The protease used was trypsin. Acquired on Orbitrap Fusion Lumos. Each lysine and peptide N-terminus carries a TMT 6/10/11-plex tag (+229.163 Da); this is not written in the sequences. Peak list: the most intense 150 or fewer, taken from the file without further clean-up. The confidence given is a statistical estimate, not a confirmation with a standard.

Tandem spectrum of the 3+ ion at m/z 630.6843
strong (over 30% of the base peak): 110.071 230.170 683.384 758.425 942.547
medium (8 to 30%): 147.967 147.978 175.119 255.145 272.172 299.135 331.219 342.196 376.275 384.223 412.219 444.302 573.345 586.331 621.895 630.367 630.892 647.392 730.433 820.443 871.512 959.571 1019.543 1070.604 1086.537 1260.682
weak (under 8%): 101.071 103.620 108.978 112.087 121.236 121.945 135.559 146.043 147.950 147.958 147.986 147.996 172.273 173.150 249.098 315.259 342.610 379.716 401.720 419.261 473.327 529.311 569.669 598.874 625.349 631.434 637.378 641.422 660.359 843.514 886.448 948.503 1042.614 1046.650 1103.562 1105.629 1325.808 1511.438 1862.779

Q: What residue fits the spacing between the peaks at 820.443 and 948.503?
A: gap=128.060; residue=glutamine (Q); residue mass=128.059

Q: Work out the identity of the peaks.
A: 175.119 (y1 +R), 272.172 (y2 +P), 529.311 (y5 +SGI), 586.331 (y6 +G), 683.384 (y7 +P), 342.196 (y7²⁺), 820.443 (y8 +H), 948.503 (y9 +Q), 1019.543 (y10 +A), 1260.682 (y12 +QL), 331.219 (b1 +T), 444.302 (b2 +L), 573.345 (b3 +E), 758.425 (b5 +GQ), 871.512 (b6 +L), 942.547 (b7 +A), 1070.604 (b8 +Q), 255.145 (y2-NH3), 401.720 (y8-H2O²⁺), 730.433 (a5), 843.514 (a6), 1042.614 (a8), 299.135 (PGSG internal), 412.219 (PGSGI internal), 101.071 (imm(Q)), 110.071 (imm(H)), 112.087 (imm(R-NH3)), 230.170 (tag ion)

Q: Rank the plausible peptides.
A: TLEGQLAQHPGSGIPR (confident, 99%)

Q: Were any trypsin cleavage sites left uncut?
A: No, none.

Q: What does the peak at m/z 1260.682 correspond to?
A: The peak at m/z 1260.682 is the ion y12, which here means the last 12 residues (QLAQHPGSGIPR), charge 1+.

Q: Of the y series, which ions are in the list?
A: y1, y2, y5, y6, y7, y8, y9, y10 and y12.

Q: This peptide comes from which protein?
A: Unconventional myosin-XVIIIa (MYO18A, A0A8C0TJ81), residues 171 to 186.